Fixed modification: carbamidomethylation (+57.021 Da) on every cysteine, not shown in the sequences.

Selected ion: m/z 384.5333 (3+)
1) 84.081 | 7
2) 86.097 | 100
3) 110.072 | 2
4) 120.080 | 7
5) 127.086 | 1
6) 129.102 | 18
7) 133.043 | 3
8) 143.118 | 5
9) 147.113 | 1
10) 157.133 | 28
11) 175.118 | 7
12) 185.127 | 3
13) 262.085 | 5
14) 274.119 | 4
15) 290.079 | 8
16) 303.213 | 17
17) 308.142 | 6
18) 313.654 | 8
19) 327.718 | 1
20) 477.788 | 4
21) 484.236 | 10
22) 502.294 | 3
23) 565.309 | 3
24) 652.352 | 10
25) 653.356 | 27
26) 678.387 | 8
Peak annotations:
  175.118 y1 +R
  303.213 y2 +K
  565.309 y4 +FD
  678.387 y5 +L
  484.236 y7++ +CE
  185.127 b2 +AL
  157.133 a2
  262.085 int CE-CO
  274.119 int LC
  290.079 int CE
  84.081 imm K-NH3
  86.097 imm L/I
  120.080 imm F
  133.043 imm C(cam)
Rank 1: ALCELFDKR
ID confidence: near certain
PTMs: only the fixed ones
Formula: C50H82N14O15S
Share of listed intensity explained: 71%
Bonds covered: 5 of 8
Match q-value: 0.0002
Protein: Uncharacterized protein (PP_0521, Q88QH2)
Position in protein: 209-217
Protein's organism: Pseudomonas putida
Neutral mass: 1150.578 Da
Order not fixed by the main ion series: A1-L2, C3-E4, F6-D7

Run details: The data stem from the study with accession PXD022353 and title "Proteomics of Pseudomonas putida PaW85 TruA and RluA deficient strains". Species: Pseudomonas putida KT2440. The protein sample was treated with trypsin for digestion. The peptides were measured on LTQ Orbitrap XL.